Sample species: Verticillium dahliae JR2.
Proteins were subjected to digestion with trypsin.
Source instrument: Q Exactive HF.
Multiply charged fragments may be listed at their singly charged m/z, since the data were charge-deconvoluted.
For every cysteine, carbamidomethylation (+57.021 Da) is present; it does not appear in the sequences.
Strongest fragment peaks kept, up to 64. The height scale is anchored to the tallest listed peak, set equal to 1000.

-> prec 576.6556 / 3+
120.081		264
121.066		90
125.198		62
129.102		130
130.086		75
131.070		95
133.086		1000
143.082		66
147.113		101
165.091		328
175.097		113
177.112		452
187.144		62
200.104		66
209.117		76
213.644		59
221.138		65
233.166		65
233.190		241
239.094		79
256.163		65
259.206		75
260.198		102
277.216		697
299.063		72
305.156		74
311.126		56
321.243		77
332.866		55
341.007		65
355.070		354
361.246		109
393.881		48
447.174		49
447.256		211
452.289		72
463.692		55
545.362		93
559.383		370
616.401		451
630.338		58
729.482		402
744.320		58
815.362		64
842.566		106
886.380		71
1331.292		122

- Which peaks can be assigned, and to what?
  {"y1": 147.113, "y2": 260.198, "y3": 361.246, "y5": 545.362, "y6": 616.401, "y7": 729.482, "y8": 842.566, "b2": 143.082, "b9": 744.320, "b10": 815.362, "b11": 886.380, "y1-H2O": 129.102, "y1-NH3": 130.086, "GAA internal": 200.104}

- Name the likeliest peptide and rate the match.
  AAEDGSGVGAALIAALTLK
Match confidence: confident

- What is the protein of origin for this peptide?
  Phosphotransferase (BJF96_g1963, A0AA44WN95), residues 457 to 475 (shared; other genes: 1).

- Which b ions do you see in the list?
  b2, b9, b10 and b11.